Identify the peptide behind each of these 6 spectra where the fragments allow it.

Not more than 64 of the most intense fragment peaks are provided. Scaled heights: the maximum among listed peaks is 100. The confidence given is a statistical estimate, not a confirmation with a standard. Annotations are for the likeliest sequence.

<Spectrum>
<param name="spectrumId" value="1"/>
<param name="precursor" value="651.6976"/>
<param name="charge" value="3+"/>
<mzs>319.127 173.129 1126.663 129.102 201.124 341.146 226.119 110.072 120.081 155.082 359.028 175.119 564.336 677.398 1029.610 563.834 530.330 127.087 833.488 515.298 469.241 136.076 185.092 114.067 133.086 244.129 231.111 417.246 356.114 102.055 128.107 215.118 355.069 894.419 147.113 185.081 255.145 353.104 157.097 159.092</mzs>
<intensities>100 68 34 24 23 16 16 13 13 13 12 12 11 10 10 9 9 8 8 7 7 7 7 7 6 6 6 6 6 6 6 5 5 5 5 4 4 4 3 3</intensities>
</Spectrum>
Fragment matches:
175.119  y1+
417.246  y3+
530.330  y4+
677.398  y5+
833.488  y7+
1029.610  y9+
1126.663  y10+
563.834  y10++
201.124  b2+
173.129  a2+
226.119  internal PGA
341.146  internal PGAD
469.241  internal PGADK
102.055  imm(E)
120.081  imm(F)
564.336  y10++ 13C
Proposed peptides:
1) SITGPGADKPPVGVFIIER	0.90
Residues whose order the peaks leave open: S1-I2, T3-K9, P11-V12, G13-V14, I17-E18

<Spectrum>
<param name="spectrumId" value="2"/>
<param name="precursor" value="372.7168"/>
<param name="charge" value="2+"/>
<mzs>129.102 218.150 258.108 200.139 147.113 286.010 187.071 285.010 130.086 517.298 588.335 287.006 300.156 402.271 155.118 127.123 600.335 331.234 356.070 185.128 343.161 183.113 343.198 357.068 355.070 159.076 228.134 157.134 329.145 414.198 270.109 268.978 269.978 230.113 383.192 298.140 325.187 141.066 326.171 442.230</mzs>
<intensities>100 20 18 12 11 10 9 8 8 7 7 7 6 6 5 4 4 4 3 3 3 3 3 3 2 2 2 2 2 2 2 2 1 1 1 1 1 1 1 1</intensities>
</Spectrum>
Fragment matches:
147.113  y1+
218.150  y2+
331.234  y3+
402.271  y4+
517.298  y5+
588.335  y6+
228.134  b2+
343.161  b3+
414.198  b4+
130.086  y1-NH3+
129.102  a1+
200.139  a2+
157.134  internal AL-CO
159.076  internal AD-CO
185.128  internal AL
187.071  internal AD
258.108  internal ADA
300.156  internal DAL
Proposed peptides:
1) [Carbamidomethyl]-VADALAK	0.90
Residues whose order the peaks leave open: none

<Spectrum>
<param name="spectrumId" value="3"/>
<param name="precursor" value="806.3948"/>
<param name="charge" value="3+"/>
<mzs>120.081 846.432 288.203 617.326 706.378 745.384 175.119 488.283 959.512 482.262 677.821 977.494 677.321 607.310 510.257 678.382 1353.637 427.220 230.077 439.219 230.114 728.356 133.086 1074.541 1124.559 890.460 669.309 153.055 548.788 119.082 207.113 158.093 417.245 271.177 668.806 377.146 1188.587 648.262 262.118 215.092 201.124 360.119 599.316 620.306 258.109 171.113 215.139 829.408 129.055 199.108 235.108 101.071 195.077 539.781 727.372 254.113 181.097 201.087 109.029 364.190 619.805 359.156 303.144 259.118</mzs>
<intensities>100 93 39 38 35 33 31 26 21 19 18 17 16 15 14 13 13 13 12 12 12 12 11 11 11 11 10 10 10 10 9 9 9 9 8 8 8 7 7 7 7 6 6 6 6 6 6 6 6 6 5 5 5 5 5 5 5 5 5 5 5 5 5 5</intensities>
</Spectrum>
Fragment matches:
175.119  y1+
288.203  y2+
417.245  y3+
488.283  y4+
617.326  y5+
745.384  y6+
846.432  y7+
959.512  y8+
1074.541  y9+
1188.587  y10+
158.093  y1-NH3+
271.177  y2-NH3+
599.316  y5-H2O+
727.372  y6-H2O+
728.356  y6-NH3+
364.190  y6-H2O++
829.408  y7-NH3+
171.113  internal PT-CO
181.097  internal PT-H2O
199.108  internal PT
201.087  internal EA
207.113  internal SF-CO
215.139  internal TL
230.077  internal ND
230.114  internal TQ
235.108  internal SF
258.109  internal QE
262.118  internal FN
359.156  internal TQE
377.146  internal FND
427.220  internal PTLD
648.262  internal PSSFND
101.071  imm(Q)
120.081  imm(F)
Proposed peptides:
1) GPTLDMPVPSSFNDITQEAELR	0.90
Residues whose order the peaks leave open: G1-F12

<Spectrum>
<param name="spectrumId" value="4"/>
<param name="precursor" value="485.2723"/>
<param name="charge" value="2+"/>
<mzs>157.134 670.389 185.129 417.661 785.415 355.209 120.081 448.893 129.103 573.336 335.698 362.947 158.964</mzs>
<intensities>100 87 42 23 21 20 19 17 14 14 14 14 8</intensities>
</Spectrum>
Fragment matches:
573.336  y5+
670.389  y6+
335.698  y6++
785.415  y7+
185.129  b2+
157.134  a2+
355.209  internal PTR
Proposed peptides:
1) ALDPTRPVT	0.85
Residues whose order the peaks leave open: A1-L2, T5-T9

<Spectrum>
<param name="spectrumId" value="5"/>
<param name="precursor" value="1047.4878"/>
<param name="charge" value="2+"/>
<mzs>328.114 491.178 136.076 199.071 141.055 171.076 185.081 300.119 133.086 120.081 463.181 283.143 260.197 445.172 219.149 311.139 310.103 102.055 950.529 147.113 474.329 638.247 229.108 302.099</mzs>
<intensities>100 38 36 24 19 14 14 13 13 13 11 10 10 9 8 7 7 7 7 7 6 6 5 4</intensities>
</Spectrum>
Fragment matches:
147.113  y1+
260.197  y2+
474.329  y4+
950.529  y9+
199.071  b2+
328.114  b3+
491.178  b4+
638.247  b5+
310.103  b3-H2O+
171.076  a2+
300.119  a3+
463.181  a4+
283.143  internal YF-CO
311.139  internal YF
102.055  imm(E)
120.081  imm(F)
136.076  imm(Y)
Proposed peptides:
1) [Delta:H(2)C(2)]-DGEYFVEYDGGNTFTILK	0.40

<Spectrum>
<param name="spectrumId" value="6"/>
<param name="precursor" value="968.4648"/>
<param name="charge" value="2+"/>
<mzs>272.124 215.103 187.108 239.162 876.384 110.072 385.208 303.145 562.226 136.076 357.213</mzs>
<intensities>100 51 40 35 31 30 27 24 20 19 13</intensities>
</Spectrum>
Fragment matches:
303.145  y2+
562.226  y5+
876.384  y8+
215.103  b2+
272.124  b3+
385.208  b4+
187.108  a2+
357.213  a4+
110.072  imm(H)
136.076  imm(Y)
Proposed peptides:
1) DVGLVNYWISVQGSDHF	0.90
Residues whose order the peaks leave open: D1-V2, V5-I9, S10-Q12, G13-D15, H16-F17

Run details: The biological material was derived from Rattus norvegicus. Peptides were generated by digestion with trypsin.